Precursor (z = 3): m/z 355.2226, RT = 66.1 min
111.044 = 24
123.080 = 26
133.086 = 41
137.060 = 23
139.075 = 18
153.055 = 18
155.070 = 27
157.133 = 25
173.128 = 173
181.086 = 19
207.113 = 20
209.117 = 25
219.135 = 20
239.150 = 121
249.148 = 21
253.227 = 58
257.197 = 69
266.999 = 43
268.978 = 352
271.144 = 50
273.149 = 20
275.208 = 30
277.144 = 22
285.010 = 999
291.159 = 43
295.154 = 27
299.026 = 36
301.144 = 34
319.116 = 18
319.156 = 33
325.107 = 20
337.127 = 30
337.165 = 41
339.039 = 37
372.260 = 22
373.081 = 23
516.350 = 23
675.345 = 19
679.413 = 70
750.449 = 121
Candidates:
#1 SIIAYLQKK (90%)
Mods: none | Chemical formula: C50H86N12O13 | Intensity explained: 17% | Bond coverage: 4 of 8 | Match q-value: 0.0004 | Protein match: Coatomer subunit alpha (COPA, P53621) | Location: 624-632 | Residues whose order the peaks leave open: S1-I3, L6-Q7
Ion assignments: 275.208: y2; 516.350: y4; 679.413: y5; 750.449: y6; 257.197: y2-H2O; 173.128: a2

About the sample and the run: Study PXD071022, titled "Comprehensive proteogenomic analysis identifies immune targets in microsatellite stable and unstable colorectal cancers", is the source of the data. The specimen is from Homo sapiens. Conditions of this sample: material: primary tumor tissue (colon); clinical group: colorectal adenocarcinoma; extract: HLA class I peptides (W6/32 immunoprecipitation). Prep note: protease digestion skipped. Data were collected on Orbitrap Ascend.